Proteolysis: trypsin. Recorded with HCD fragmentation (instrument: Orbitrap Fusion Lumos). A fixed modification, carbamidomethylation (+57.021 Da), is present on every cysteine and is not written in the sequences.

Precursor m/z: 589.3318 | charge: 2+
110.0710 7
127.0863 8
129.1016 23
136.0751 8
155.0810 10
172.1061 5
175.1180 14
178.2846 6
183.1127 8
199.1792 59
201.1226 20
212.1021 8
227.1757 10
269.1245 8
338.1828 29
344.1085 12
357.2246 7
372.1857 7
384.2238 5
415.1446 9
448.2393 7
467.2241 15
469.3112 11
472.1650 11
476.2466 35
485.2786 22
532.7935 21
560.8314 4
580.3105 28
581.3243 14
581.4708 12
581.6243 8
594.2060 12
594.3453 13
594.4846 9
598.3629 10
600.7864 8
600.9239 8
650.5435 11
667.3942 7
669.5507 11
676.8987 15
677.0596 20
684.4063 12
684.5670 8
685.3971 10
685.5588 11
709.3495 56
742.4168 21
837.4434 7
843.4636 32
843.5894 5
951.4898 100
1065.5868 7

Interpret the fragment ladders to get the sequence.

With m/z 589.3318 and charge 2+, the precursor has a neutral mass of 1176.649 Da.

Series: y; read from: C-terminus; start: water plus a proton (19.018):
y1 175.1180: +156.1002 = R
y2 338.1828: +163.0648 = Y
y3 467.2241: +129.0413 = E
y4 580.3105: +113.0864 = L/I
y5 709.3495: +129.0390 = E
y? 951.4898: +242.1403 = perhaps E + L/I, or K + N (order unknown)
Taking the last y ion from MH+ leaves 226.17 = a mass that would fit L/I + L/I

b series, N-terminal residue first, counted from a proton (1.007):
b2 227.1757: +226.1684 = a mass that would fit L/I + L/I
b? 469.3112: +242.1355 = perhaps E + L/I, or K + N (order unknown)
b? 598.3629: +129.0517 = E

The steps fix <gap 226.1684><gap 242.1355>ELEYR, where a mass stands for residues that they leave open. Any L could be I.

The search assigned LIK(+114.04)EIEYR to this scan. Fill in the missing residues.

226.1684: LI, 226.168 by calculation
242.1355: K(+114.04), 242.138 by calculation
Whole peptide: calculated 1176.650 Da, measured 1176.649.

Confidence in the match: confident
Fragment annotation: 136.0751 -> immonium Y; 175.1180 -> y1; 199.1792 -> a2; 227.1757 -> b2; 338.1828 -> y2; 372.1857 -> internal-K(+114.04)E; 467.2241 -> y3; 469.3112 -> b3; 476.2466 -> y6++; 532.7935 -> y7++; 580.3105 -> y4; 581.3243 -> b4-NH3; 598.3629 -> b4; 709.3495 -> y5; 951.4898 -> y6